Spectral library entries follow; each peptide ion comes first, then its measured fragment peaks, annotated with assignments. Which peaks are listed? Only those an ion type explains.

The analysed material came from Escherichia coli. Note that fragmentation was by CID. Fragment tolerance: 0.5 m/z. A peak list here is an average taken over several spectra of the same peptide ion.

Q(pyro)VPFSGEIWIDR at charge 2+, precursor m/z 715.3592
403.30 65 y3
524.20 22 b5-H2O
589.30 222 y4
601.60 147 y10-H2O²⁺
610.30 999 y10²⁺
728.40 101 b7
729.40 29 b7 iso1
831.40 40 y6
841.40 214 b8
842.50 52 b8 iso1
888.50 107 y7
975.50 122 y8
1027.50 116 b9
1028.50 36 b9 iso1
1140.40 136 b10
1141.60 45 b10 iso1
Confidence: almost certain, 99%

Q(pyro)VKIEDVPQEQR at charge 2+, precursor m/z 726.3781
303.20 93 y2
424.30 29 a4
434.30 85 b4-H2O
435.30 24 b4-H2O iso1
452.20 154 b4
453.30 40 b4 iso1
560.20 24 y4
581.20 88 b5
621.40 89 y10²⁺
640.20 24 y5-NH3
657.30 999 y5
658.30 287 y5 iso1
678.20 66 b6-H2O
696.20 283 b6
697.30 84 b6 iso1
717.50 137 parent-H2O²⁺
756.30 516 y6
757.30 165 y6 iso1
777.20 42 b7-H2O
795.30 189 b7
796.30 70 b7 iso1
871.40 212 y7
872.30 88 y7 iso1
982.40 25 y8-H2O
1000.30 316 y8
1001.30 140 y8 iso1
1113.40 102 y9
1114.30 57 y9 iso1
Confidence: almost certain, 99%

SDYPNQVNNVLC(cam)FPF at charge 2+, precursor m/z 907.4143
263.20 86 y2
410.20 381 y3
570.00 181 y4
683.20 381 y5
684.10 105 y5 iso1
705.20 201 b6
786.00 76 b7-H2O
804.20 496 b7
805.20 168 b7 iso1
896.30 72 y7
1010.30 553 y8
1011.30 200 y8 iso1
1015.30 106 b9-NH3
1109.20 175 y9
1110.30 110 y9 iso1
1114.30 131 b10-NH3
1115.30 74 b10-NH3 iso1
1131.40 522 b10
1132.40 230 b10 iso1
1227.40 102 b11-NH3
1237.60 149 y10
1244.30 357 b11
1245.40 200 b11 iso1
1404.40 670 b12
1405.40 343 b12 iso1
1448.50 289 y12
1449.60 116 y12 iso1
1533.70 78 b13-H2O
1534.60 124 b13-NH3
1551.40 999 b13
1552.60 470 b13 iso1
Confidence: almost certain, 99%

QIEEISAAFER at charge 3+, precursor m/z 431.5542
261.60 140 y4²⁺
297.30 180 y5²⁺
304.20 90 y2
340.90 257 y6²⁺
377.40 486 b7-H2O²⁺
386.20 141 b7²⁺
451.30 999 y3
452.30 185 y3 iso1
495.50 135 b9²⁺
500.30 87 b4
522.20 609 y4
523.30 201 y4 iso1
593.30 269 y5
613.30 274 b5
680.40 131 y6
700.40 172 b6
753.40 167 b7-H2O
771.40 326 b7
Confidence: almost certain, 99%